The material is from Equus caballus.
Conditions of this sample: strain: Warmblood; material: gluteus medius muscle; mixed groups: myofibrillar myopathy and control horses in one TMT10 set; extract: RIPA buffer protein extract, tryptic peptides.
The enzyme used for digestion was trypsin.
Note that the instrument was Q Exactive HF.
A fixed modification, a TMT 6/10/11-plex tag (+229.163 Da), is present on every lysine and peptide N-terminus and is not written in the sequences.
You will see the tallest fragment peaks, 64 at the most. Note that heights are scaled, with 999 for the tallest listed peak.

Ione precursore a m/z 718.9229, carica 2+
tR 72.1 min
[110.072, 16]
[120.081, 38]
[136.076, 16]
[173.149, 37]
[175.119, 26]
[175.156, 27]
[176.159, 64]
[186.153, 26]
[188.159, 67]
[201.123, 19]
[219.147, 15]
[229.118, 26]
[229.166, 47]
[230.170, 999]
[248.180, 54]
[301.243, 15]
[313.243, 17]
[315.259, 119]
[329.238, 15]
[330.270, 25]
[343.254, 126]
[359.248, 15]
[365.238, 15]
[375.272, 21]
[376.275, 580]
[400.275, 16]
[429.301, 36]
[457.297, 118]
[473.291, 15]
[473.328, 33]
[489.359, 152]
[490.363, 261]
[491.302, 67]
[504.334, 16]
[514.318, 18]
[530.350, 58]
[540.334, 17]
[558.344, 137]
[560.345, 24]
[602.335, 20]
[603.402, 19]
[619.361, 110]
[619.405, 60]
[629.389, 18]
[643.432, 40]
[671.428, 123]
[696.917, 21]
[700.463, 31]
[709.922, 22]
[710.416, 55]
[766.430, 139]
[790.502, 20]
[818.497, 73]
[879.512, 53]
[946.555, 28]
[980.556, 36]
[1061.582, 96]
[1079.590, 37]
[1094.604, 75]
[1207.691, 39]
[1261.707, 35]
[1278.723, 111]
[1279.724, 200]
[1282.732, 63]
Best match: LNTLFQDK (very strong, 99%)
Modifications: only the fixed ones | Monoisotopic mass: 1435.8441 Da | Error: -8.9 ppm | Intensity explained: 65% | Bonds covered: 7 of 7 | Protein: Apolipoprotein A-IV (APOA4, A0A5F5PEE6) | Organism: Equus caballus | Precursor neutral mass: 1435.831 Da | Residues whose order the peaks leave open: none
Explained peaks: immonium F at 120.081, intact tag at 230.170, a1 at 315.259, b1 at 343.254, y1-NH3 at 359.248, y1 at 376.275, a2 at 429.301, b2 at 457.297, y2-H2O at 473.291, y2 at 491.302, a3 at 530.350, b3-H2O at 540.334, b3 at 558.344, y3-NH3 at 602.335, y3 at 619.361, a4 at 643.432, b4 at 671.428, precursor-H2O 2+ at 709.922, precursor-NH3 2+ at 710.416, y4 at 766.430, a5 at 790.502, b5 at 818.497, y5 at 879.512, b6 at 946.555, y6 at 980.556, b7 at 1061.582, y7 at 1094.604